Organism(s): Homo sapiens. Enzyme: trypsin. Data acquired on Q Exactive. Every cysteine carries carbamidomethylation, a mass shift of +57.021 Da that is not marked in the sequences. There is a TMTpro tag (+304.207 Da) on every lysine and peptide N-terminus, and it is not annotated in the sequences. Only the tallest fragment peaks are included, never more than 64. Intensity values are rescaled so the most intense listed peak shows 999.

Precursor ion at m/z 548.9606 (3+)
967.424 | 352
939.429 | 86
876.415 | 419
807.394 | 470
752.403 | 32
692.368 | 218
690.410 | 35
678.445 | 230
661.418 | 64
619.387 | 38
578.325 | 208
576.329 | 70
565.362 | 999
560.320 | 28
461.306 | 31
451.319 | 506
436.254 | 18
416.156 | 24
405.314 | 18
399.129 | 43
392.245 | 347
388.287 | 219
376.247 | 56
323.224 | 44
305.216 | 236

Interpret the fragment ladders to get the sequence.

Since the precursor at m/z 548.9606 has charge 3+, its neutral mass is 1643.860 Da.

y-ion ladder, read starting at the C-terminus, from H2O plus a proton (19.018):
y1 451.319: +432.301 = K(+304.21)
y2 565.362: +114.043 = N
y3 678.445: +113.083 = L/I
Remainder from the last y ion to MH+: 966.42 = a stretch that the mass alone does not identify

b series, reading in from the N-terminus, initial value a proton (1.007):
b1 392.245: +391.238 = S with the terminal +304.21
b2 578.325: +186.080 = W
b3 692.368: +114.043 = N
b4 807.394: +115.026 = D
b5 967.424: +160.030 = C(+57.02)
Subtract the last b ion from the whole peptide (MH+, less water): 659.43 = a stretch that the mass alone does not identify

The spectrum matches SWNDCLNK, whose calculated mass is 1643.859 Da. Note that the steps do not separate L from I.

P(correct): 99%
Identified fragments: y2 at 565.362; y1 at 451.319; b4 at 807.394; b5 at 967.424; b1 at 392.245; intact tag at 305.216; y3 at 678.445; b3 at 692.368; b2 at 578.325; a5 at 939.429; y3-17 at 661.418; internal WND at 416.156